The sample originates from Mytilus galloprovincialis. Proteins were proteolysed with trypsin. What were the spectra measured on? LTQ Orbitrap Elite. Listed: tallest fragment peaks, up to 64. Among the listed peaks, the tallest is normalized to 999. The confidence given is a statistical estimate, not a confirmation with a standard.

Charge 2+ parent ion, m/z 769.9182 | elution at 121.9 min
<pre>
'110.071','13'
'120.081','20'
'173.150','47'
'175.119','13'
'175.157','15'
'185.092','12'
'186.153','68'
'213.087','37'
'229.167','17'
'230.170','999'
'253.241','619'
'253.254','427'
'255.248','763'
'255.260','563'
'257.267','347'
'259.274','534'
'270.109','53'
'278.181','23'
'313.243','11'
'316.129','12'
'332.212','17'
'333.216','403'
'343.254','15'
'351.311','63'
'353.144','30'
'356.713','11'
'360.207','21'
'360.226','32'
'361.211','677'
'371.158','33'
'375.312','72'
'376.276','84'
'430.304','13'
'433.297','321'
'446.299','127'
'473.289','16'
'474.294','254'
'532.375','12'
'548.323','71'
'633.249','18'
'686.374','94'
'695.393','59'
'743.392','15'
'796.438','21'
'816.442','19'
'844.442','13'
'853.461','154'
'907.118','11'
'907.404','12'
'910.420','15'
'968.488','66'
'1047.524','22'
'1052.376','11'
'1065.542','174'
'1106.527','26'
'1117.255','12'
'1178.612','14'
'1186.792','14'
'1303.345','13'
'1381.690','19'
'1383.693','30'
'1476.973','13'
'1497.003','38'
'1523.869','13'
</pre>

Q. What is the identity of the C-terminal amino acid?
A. Lysine (K)

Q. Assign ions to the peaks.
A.
m/z 376.276: y1 +K(tmt)
m/z 433.297: y2 +G
m/z 548.323: y3 +D
m/z 695.393: y4 +F
m/z 796.438: y5 +T
m/z 853.461: y6 +G
m/z 968.488: y7 +D
m/z 1065.542: y8 +P
m/z 361.211: b1 +(tmt)-M
m/z 474.294: b2 +L
m/z 686.374: b4 +PD
m/z 743.392: b5 +G
m/z 844.442: b6 +T
m/z 1047.524: y8-18
m/z 333.216: a1
m/z 446.299: a2
m/z 816.442: a6
m/z 270.109: int. PDG
m/z 371.158: int. PDGT
m/z 633.249: int. PDGTFD
m/z 120.081: imm. F
m/z 230.170: whole tag

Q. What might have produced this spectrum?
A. {"(tmt)-MLPDGTFDGK(tmt)": "secure, 99%"}

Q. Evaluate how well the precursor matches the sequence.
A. Theoretical m/z 769.9181; mass error +0.2 ppm.

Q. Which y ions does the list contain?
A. y1, y2, y3, y4, y5, y6, y7 and y8.